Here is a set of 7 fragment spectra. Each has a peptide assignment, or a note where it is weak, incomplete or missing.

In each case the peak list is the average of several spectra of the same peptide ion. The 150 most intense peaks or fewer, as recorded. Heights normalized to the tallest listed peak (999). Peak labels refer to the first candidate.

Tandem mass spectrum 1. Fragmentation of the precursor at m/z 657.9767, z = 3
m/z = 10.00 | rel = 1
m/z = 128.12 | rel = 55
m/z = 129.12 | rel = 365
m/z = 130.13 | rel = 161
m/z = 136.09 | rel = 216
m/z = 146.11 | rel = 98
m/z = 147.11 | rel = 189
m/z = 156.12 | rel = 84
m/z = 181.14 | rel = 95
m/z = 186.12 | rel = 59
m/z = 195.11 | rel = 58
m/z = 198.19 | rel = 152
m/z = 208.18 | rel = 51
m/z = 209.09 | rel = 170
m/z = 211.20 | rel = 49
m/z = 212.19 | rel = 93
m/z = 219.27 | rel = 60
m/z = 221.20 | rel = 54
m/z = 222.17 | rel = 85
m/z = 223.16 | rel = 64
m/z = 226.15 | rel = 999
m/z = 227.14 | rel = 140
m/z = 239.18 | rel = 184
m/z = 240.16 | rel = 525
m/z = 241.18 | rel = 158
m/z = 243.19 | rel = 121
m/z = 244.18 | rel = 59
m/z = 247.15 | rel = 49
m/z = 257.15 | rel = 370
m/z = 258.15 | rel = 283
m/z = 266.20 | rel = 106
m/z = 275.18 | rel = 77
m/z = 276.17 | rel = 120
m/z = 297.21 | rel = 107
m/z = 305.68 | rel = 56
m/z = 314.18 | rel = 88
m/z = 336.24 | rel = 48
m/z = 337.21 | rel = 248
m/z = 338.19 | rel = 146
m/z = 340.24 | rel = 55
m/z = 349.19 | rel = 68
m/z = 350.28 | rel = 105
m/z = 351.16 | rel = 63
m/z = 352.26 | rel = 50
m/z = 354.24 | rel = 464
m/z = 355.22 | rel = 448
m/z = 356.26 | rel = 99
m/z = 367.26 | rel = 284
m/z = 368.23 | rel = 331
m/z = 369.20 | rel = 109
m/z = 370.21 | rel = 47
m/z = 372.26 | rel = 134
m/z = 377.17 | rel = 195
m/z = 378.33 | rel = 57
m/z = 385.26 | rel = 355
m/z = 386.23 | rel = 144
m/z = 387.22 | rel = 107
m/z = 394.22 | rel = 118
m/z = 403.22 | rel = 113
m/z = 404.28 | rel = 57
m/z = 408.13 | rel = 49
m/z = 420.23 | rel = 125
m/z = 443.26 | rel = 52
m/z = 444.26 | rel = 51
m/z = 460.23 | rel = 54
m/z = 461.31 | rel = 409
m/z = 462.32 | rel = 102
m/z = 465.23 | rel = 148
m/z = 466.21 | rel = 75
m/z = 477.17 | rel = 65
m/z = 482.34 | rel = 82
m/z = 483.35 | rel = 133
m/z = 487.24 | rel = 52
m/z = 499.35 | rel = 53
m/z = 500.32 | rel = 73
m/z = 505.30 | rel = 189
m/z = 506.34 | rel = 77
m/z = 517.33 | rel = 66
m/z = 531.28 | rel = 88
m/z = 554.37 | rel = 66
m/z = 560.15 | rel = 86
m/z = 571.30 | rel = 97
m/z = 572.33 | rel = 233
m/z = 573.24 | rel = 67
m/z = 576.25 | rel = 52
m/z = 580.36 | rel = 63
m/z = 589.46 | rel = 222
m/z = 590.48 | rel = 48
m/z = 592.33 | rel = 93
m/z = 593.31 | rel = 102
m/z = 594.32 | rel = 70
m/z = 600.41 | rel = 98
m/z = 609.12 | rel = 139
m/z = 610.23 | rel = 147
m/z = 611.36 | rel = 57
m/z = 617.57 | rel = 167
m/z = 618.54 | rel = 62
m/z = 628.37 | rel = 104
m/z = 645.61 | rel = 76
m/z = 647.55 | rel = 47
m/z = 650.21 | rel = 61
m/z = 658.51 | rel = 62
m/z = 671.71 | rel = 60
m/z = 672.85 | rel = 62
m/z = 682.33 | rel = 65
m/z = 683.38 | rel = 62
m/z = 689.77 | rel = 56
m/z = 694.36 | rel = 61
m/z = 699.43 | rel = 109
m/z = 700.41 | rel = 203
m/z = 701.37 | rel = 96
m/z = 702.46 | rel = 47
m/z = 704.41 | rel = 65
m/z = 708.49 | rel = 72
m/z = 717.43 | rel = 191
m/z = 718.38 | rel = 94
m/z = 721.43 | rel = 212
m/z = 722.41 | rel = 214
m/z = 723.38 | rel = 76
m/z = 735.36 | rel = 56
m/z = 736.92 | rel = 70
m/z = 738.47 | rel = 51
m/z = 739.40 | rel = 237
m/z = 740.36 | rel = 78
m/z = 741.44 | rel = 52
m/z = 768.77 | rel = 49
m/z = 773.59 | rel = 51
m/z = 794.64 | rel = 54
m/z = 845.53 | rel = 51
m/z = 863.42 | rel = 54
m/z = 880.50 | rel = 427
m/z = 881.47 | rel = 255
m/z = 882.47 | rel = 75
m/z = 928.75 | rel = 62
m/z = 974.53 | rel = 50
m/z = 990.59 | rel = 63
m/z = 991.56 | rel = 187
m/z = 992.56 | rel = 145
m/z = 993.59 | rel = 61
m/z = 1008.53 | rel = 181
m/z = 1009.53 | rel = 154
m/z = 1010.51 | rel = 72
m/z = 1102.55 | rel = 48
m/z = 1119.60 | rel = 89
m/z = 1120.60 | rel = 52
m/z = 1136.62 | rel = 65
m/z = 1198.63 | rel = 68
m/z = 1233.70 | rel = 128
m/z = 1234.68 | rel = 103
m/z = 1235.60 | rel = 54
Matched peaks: 129.12 [y1-H2O] | 136.09 [imm(Y)] | 147.11 [y1] | 239.18 [b2-H2O] | 240.16 [b2-NH3] | 257.15 [b2] | 276.17 [y2] | 367.26 [b3-H2O] | 368.23 [b3-NH3] | 369.20 [b3-NH3 isotope] | 385.26 [b3] | 443.26 [y4-H2O] | 461.31 [y4] | 462.32 [y4 isotope] | 465.23 [b4-NH3] | 482.34 [b4] | 572.33 [y5-NH3] | 573.24 [y5-NH3 isotope] | 589.46 [y5] | 590.48 [y5 isotope] | 592.33 [b5-H2O] | 593.31 [b5-NH3] | 617.57 [y10++] | 628.37 [b10++] | 699.43 [y6-H2O] | 700.41 [y6-NH3] | 701.37 [y6-NH3 isotope] | 717.43 [y6] | 718.38 [y6 isotope] | 721.43 [b6-H2O] | 722.41 [b6-NH3] | 723.38 [b6-NH3 isotope] | 739.40 [b6] | 740.36 [b6 isotope] | 863.42 [y7-NH3] | 880.50 [y7] | 881.47 [y7 isotope] | 991.56 [y8-NH3] | 992.56 [y8-NH3 isotope] | 1008.53 [y8] | 1119.60 [y9-NH3] | 1120.60 [y9-NH3 isotope] | 1136.62 [y9] | 1233.70 [y10] | 1234.68 [y10 isotope]
Best match: QQQPQQ[Deamidated]PQQYQQGQEK
Certainty: 0.65
Next best: QQQPQ[Deamidated]QPQQYQQGQEK [0.15]; QQQ[Deamidated]PQQPQQYQQGQEK [0.15]

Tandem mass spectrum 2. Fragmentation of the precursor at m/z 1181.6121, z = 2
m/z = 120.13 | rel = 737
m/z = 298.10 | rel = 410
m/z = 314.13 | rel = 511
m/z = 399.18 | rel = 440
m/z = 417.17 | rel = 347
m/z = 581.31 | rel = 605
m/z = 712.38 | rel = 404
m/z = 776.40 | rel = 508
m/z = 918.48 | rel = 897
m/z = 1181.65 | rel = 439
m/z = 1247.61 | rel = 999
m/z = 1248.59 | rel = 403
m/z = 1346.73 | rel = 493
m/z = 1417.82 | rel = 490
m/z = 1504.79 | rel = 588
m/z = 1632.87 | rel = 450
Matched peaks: 712.38 [b7-H2O] | 776.40 [y7] | 918.48 [y9] | 1247.61 [y12] | 1248.59 [y12 isotope] | 1346.73 [y13] | 1417.82 [y14] | 1504.79 [y15] | 1632.87 [y16]
Best match: LSVETTVQSAVTEVAAMVGENVK
Certainty: 0.90
Next best: none
Elemental formula: C100H172N26O37S
Theoretical neutral mass: 2361.2097 Da
Share of listed intensity explained: 60%

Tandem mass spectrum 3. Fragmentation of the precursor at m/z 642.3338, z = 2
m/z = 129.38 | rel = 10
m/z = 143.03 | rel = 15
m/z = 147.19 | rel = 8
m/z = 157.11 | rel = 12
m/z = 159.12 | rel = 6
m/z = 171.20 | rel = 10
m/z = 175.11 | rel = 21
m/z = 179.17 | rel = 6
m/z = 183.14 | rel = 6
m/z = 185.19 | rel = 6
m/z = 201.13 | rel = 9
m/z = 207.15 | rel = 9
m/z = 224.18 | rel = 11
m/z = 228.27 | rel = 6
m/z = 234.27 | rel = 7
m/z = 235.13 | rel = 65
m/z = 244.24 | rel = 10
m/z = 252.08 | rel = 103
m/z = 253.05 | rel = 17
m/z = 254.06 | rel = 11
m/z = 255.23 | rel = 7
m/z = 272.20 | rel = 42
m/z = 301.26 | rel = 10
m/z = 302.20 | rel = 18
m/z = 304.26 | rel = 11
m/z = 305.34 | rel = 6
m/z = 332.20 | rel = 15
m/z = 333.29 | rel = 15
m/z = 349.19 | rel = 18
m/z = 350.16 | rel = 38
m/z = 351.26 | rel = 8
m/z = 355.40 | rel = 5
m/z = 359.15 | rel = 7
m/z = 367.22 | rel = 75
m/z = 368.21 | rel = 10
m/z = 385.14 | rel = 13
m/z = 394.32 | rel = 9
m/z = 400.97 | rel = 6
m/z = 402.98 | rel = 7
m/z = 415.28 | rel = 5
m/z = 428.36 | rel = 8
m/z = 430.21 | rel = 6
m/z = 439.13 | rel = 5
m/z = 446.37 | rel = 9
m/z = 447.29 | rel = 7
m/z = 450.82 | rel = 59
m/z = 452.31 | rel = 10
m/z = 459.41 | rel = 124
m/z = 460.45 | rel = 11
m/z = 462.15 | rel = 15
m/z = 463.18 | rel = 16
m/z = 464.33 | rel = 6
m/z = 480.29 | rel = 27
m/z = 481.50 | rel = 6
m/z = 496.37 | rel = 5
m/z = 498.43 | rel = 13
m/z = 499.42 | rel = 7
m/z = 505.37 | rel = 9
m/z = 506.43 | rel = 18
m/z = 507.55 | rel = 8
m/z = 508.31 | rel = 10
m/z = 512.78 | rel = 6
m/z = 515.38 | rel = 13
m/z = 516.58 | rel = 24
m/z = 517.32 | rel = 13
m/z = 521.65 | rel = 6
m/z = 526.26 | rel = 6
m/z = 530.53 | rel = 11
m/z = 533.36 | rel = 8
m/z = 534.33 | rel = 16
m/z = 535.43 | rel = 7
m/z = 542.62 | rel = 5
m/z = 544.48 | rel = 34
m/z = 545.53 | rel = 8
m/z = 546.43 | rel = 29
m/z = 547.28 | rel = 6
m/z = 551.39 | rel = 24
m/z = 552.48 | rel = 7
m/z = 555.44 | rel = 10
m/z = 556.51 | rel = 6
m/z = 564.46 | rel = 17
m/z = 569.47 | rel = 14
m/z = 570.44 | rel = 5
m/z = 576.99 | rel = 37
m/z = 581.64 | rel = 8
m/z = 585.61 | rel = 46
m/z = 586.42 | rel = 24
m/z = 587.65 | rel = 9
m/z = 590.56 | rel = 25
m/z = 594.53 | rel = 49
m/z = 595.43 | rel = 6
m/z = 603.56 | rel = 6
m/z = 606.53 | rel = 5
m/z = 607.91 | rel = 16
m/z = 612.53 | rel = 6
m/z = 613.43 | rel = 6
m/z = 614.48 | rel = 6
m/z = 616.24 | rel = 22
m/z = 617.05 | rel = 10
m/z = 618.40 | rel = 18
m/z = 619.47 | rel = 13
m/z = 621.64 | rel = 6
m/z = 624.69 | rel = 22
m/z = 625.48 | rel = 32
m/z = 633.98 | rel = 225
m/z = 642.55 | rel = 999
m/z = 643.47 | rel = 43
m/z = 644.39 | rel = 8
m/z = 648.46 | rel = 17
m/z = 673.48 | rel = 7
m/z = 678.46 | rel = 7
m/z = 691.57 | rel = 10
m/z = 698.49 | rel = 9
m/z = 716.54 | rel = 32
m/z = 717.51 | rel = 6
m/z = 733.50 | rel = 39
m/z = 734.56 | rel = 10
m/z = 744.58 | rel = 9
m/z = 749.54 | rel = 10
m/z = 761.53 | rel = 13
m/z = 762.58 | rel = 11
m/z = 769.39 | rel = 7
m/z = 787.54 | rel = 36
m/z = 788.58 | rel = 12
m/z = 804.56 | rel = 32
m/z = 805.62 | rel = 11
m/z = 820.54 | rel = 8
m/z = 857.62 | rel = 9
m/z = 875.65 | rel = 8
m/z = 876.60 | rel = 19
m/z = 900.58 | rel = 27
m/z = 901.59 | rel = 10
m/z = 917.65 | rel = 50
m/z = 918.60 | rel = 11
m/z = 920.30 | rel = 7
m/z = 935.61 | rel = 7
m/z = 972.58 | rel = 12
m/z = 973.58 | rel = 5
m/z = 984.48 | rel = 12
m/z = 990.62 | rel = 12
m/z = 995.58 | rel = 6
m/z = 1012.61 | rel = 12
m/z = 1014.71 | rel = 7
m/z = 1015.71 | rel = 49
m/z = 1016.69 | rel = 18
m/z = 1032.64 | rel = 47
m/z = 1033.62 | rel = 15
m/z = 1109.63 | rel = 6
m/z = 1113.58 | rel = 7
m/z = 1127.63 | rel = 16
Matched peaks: 175.11 [y1] | 224.18 [a2] | 235.13 [b2-NH3] | 252.08 [b2] | 272.20 [y2] | 349.19 [b3-H2O] | 350.16 [b3-NH3] | 351.26 [b3-NH3 isotope] | 367.22 [b3] | 368.21 [b3 isotope] | 428.36 [y3] | 452.31 [a4] | 459.41 [y8++] | 480.29 [b4] | 515.38 [y4] | 533.36 [b5-H2O] | 534.33 [b5-NH3] | 535.43 [b5-NH3 isotope] | 551.39 [b5] | 552.48 [b5 isotope] | 585.61 [y10++] | 586.42 [y5] | 698.49 [b6] | 716.54 [y6-NH3] | 717.51 [y6-NH3 isotope] | 733.50 [y6] | 734.56 [y6 isotope] | 769.39 [b7] | 787.54 [y7-NH3] | 788.58 [y7-NH3 isotope] | 804.56 [y7] | 805.62 [y7 isotope] | 900.58 [y8-NH3] | 901.59 [y8-NH3 isotope] | 917.65 [y8] | 918.60 [y8 isotope] | 995.58 [b9-NH3] | 1012.61 [b9] | 1032.64 [y9] | 1033.62 [y9 isotope] | 1109.63 [b10]
Best match: NHDLAFASRPR
Certainty: 0.99
Next best: none
Elemental formula: C55H86N20O16
Theoretical neutral mass: 1282.6531 Da
Share of listed intensity explained: 30%

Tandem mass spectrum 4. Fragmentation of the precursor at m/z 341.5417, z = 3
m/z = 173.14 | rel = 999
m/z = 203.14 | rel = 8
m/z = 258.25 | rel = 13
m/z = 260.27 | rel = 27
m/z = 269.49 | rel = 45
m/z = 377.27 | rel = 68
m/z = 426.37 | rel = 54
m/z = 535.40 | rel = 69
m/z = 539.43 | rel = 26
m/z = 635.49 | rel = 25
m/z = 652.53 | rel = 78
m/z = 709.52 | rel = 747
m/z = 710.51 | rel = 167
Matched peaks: 173.14 [a2] | 635.49 [y5-NH3] | 652.53 [y5] | 709.52 [y6] | 710.51 [y6 isotope]
Best match: LSIGNIHIR
Certainty: 0.90
Next best: none
Elemental formula: C45H79N15O12
Theoretical neutral mass: 1021.6033 Da
Share of listed intensity explained: 87%

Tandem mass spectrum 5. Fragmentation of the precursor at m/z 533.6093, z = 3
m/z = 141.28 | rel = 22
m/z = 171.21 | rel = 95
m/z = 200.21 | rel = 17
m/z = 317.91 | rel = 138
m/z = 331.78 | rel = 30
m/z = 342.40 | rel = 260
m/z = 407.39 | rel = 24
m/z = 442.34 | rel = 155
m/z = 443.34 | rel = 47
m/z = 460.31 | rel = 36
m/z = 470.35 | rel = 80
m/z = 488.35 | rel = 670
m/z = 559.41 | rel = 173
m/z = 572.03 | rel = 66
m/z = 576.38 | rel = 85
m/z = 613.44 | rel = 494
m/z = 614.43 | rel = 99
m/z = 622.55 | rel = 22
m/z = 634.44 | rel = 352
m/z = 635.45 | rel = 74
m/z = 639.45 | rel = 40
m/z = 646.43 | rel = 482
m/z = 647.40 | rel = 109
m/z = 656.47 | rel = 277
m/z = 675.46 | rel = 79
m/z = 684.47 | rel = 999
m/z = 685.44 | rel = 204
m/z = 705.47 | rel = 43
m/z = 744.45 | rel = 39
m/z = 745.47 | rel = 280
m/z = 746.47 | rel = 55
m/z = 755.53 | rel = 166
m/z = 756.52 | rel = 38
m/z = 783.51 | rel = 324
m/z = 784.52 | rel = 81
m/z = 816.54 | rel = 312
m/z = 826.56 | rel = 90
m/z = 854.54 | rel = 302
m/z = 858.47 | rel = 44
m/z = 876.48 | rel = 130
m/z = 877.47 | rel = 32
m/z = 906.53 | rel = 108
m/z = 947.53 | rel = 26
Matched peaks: 200.21 [a2] | 442.34 [b4] | 443.34 [b4 isotope] | 470.35 [y4-H2O] | 488.35 [y4] | 559.41 [y5] | 613.44 [b6] | 614.43 [b6 isotope] | 646.43 [y6] | 647.40 [y6 isotope] | 656.47 [a7] | 684.47 [b7] | 685.44 [b7 isotope] | 745.47 [y7] | 746.47 [y7 isotope] | 755.53 [a8] | 783.51 [b8] | 784.52 [b8 isotope] | 816.54 [y8] | 826.56 [a9] | 854.54 [b9]
Best match: RAVDNGAVAVSAPEDK
Certainty: 0.99
Next best: none
Elemental formula: C66H111N21O25
Theoretical neutral mass: 1597.8060 Da
Share of listed intensity explained: 75%

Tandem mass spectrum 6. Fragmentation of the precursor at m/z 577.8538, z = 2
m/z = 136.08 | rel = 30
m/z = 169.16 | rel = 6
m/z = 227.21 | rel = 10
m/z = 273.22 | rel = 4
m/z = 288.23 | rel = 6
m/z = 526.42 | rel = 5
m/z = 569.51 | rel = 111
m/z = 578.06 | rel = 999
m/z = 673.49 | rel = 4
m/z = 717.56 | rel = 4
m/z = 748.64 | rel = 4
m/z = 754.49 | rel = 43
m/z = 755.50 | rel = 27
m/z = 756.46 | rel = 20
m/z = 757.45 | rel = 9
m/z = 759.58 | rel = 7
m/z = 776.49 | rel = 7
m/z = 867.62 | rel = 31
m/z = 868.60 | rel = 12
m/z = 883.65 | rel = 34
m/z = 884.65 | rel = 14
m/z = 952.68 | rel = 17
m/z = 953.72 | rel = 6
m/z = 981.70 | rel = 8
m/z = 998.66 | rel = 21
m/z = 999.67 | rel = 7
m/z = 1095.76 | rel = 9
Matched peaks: 288.23 [y2] | 754.49 [b8] | 755.50 [b8 isotope] | 867.62 [b9] | 868.60 [b9 isotope] | 883.65 [y9] | 884.65 [y9 isotope] | 952.68 [a10] | 981.70 [y10-NH3] | 998.66 [y10] | 999.67 [y10 isotope]
Best match: RDIGIAAGLIR
Certainty: 0.90
Next best: none
Elemental formula: C50H91N17O14
Theoretical neutral mass: 1153.6931 Da
Share of listed intensity explained: 15%

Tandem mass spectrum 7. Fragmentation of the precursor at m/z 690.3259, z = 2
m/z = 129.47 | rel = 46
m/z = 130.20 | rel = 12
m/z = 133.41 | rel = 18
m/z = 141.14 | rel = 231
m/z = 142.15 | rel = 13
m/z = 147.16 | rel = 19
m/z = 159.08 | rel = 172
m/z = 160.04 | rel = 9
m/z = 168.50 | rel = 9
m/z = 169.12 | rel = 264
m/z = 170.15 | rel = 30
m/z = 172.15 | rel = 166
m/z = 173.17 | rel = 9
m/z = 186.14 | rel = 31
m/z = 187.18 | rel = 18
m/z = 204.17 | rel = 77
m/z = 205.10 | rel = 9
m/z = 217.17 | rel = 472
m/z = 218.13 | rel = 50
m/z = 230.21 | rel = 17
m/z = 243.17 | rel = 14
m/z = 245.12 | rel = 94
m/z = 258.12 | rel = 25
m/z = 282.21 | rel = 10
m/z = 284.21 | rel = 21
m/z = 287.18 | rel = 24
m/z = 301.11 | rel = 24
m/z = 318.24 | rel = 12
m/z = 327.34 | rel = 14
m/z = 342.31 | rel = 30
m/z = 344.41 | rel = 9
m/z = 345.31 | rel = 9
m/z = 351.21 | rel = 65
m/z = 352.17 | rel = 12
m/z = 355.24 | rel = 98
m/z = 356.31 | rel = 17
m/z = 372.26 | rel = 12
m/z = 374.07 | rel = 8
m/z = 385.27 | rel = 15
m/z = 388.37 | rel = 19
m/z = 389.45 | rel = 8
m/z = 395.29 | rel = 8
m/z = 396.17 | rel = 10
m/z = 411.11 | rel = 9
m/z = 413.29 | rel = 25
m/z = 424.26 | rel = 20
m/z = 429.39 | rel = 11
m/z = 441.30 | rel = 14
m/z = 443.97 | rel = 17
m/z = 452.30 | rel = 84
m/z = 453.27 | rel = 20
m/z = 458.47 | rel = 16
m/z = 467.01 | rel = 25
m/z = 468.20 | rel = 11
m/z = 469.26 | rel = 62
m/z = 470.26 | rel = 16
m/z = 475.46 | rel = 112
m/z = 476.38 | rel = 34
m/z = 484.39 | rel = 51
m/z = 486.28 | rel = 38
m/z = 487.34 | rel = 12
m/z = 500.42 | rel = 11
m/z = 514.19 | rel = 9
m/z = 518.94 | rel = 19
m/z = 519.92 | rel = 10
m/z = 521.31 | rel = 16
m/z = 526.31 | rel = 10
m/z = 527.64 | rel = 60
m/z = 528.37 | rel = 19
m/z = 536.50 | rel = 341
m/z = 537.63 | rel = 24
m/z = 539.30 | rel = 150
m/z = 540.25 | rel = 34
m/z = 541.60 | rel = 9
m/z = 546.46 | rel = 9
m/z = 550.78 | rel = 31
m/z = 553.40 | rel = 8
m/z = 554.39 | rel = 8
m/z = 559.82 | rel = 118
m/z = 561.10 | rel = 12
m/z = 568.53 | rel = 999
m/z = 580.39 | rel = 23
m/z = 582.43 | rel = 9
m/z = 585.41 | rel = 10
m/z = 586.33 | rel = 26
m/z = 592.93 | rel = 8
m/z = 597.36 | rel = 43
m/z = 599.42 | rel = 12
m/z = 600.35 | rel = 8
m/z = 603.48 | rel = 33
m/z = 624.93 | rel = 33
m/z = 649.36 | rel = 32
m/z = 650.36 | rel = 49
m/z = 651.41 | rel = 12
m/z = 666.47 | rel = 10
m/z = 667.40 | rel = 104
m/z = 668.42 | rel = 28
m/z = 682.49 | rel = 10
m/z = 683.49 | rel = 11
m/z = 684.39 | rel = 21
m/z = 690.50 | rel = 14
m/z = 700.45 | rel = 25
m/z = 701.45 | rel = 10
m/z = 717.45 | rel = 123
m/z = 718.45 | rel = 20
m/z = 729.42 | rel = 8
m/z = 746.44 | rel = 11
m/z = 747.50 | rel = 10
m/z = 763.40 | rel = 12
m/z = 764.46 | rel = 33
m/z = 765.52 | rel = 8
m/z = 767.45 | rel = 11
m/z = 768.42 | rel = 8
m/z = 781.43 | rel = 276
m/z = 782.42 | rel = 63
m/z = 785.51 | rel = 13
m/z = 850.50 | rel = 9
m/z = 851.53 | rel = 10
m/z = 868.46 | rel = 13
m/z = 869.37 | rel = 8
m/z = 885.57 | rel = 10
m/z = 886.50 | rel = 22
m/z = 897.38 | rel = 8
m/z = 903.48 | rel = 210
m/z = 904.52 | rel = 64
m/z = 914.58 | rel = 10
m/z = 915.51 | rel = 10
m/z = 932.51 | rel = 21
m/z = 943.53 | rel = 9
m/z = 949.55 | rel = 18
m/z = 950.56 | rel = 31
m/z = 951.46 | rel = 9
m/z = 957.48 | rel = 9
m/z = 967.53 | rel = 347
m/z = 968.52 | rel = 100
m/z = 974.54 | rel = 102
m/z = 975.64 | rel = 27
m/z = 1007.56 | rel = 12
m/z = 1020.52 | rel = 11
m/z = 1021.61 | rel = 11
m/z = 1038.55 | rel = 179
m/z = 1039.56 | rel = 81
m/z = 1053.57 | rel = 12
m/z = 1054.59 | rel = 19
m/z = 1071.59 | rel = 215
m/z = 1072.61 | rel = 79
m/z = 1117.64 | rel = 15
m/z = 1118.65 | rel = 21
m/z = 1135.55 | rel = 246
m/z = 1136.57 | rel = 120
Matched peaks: 159.08 [imm(W)] | 186.14 [y2-H2O] | 204.17 [y2] | 217.17 [a2] | 245.12 [b2] | 342.31 [b3] | 351.21 [y3] | 352.17 [y3 isotope] | 413.29 [b4] | 452.30 [y4] | 453.27 [y4 isotope] | 475.46 [y8-H2O++] | 484.39 [y8++] | 539.30 [y5] | 540.25 [y5 isotope] | 568.53 [y10++] | 624.93 [y11++] | 649.36 [y6-H2O] | 650.36 [y6-NH3] | 651.41 [y6-NH3 isotope] | 667.40 [y6] | 668.42 [y6 isotope] | 764.46 [y7-NH3] | 765.52 [y7-NH3 isotope] | 781.43 [y7] | 782.42 [y7 isotope] | 950.56 [y8-NH3] | 951.46 [y8-NH3 isotope] | 967.53 [y8] | 968.52 [y8 isotope] | 1038.55 [y9] | 1039.56 [y9 isotope] | 1118.65 [y10-NH3] | 1135.55 [y10] | 1136.57 [y10 isotope]
Best match: MLPAWNQSTM[Oxidation]GK
Certainty: 0.99
Next best: none
Elemental formula: C59H94N16O18S2
Theoretical neutral mass: 1378.6373 Da
Share of listed intensity explained: 53%

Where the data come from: Species: Zea mays. Peptides were fragmented with HCD. Fragment masses are of low resolution, good to about 0.5 m/z.